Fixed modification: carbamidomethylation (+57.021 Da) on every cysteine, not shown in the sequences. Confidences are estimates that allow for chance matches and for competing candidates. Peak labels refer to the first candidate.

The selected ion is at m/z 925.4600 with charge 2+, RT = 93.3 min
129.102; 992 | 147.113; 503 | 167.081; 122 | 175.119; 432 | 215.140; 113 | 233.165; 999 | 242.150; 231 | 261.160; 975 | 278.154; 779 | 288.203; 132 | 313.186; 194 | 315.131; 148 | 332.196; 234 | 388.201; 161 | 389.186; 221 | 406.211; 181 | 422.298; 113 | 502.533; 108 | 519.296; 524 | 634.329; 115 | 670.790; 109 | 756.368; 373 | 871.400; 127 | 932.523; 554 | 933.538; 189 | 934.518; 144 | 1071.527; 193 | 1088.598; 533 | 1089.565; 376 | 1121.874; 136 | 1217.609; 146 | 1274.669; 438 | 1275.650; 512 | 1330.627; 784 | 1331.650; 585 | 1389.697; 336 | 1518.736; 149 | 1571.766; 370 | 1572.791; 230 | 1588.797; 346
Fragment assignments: 147.113: y1+; 278.154: y2+; 406.211: y3+; 519.296: y4+; 634.329: y5+; 1088.598: y9+; 1217.609: y10+; 1274.669: y11+; 1389.697: y12+; 1588.797: y14+; 261.160: b2+; 332.196: b3+; 1330.627: b12+; 1571.766: b14+; 129.102: y1-H2O+; 388.201: y3-H2O+; 389.186: y3-NH3+; 233.165: a2+; 242.150: internal IQ; 315.131: internal AQD
First choice: IFAQDGEGQRIDIQMK with an M+1 precursor (prob. 0.65); alternatively IFAQ(deam)DGEGQRIDIQMK (prob. 0.20)
Source protein: Filamin-B (FLNB, O75369) | Residues: 682-697 | Observed mass: 1848.905 Da (M+1 peak)

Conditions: Sample organism: Homo sapiens. Proteolysis was carried out with trypsin. The fragments were produced by HCD.